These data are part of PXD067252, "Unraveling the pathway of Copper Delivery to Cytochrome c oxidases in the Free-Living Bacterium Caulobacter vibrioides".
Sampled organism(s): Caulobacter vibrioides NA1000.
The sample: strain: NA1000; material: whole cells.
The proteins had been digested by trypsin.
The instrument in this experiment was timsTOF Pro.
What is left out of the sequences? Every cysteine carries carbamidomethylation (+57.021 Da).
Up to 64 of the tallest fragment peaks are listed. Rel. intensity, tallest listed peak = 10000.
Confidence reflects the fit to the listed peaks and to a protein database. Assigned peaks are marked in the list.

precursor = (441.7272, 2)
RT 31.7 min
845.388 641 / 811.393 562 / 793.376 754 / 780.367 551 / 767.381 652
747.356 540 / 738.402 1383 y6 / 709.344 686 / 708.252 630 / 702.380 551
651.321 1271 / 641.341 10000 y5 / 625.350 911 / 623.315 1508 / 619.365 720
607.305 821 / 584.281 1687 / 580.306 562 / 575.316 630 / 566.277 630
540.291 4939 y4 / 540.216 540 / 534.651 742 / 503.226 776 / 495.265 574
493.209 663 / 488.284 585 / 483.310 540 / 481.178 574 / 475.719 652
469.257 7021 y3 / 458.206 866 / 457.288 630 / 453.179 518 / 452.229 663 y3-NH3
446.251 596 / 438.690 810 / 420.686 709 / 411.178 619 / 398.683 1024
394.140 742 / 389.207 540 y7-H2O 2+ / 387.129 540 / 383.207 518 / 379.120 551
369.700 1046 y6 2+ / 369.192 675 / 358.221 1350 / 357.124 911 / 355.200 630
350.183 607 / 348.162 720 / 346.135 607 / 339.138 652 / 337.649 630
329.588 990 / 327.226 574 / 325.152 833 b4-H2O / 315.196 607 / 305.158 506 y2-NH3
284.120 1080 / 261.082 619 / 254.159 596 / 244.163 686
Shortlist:
1) SGPTAFFR (confidence 99%)
Elemental formula: C41H59N11O11
Theoretical neutral mass: 881.4396 Da
Precursor mass error: +0.3 ppm
Explained intensity: 40%
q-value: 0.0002
From protein: TonB-dependent receptor (CCNA_03096, A0A0H3CC95)
Protein positions: 492-499
Organism: Caulobacter vibrioides
Measured neutral mass: 881.440 Da